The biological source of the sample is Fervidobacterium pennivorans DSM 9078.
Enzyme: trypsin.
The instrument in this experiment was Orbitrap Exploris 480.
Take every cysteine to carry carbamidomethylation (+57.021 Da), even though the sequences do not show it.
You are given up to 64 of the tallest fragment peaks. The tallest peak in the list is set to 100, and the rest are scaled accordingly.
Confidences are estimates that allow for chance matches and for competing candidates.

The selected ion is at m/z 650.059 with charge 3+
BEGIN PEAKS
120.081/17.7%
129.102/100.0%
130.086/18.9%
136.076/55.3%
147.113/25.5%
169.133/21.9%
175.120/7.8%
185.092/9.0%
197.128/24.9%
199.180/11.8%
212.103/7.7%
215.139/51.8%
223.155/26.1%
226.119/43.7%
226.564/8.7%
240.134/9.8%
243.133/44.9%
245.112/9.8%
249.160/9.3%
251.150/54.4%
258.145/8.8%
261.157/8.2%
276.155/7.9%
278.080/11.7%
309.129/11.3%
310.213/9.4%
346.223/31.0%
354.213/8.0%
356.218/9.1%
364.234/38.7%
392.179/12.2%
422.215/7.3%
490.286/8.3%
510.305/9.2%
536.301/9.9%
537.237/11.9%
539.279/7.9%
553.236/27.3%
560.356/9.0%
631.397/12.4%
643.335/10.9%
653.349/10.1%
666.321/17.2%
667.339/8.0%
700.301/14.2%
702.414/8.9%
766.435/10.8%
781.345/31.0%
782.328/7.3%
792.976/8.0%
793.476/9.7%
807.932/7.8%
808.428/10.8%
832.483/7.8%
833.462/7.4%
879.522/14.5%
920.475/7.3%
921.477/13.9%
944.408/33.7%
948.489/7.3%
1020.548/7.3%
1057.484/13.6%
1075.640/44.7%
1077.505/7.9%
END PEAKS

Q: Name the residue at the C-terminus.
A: K (lysine).

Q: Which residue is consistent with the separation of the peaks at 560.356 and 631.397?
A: Taking the difference yields 71.041, in agreement with alanine (A), residue mass 71.037.

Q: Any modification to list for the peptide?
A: No, nothing to report.

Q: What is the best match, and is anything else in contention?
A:
#1 HLIPVANKPVILYTIEK, very high, 99%

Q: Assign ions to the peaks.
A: 147.11 -> y1+ +K | 276.16 -> y2+ +E | 490.29 -> y4+ +TI | 653.35 -> y5+ +Y | 766.44 -> y6+ +L | 879.52 -> y7+ +I | 1075.64 -> y9+ +PV | 792.98 -> y14++ | 251.15 -> b2+ +HL | 364.23 -> b3+ +I | 560.36 -> b5+ +PV | 631.40 -> b6+ +A | 129.10 -> y1-H2O+ | 130.09 -> y1-NH3+ | 258.15 -> y2-H2O+ | 346.22 -> b3-H2O+ | 223.16 -> a2+ | 310.21 -> internal IPV | 510.31 -> internal PVANK | 136.08 -> Y immonium | 793.48 -> y14++ iso1

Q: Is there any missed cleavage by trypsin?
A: Missed cleavages: none.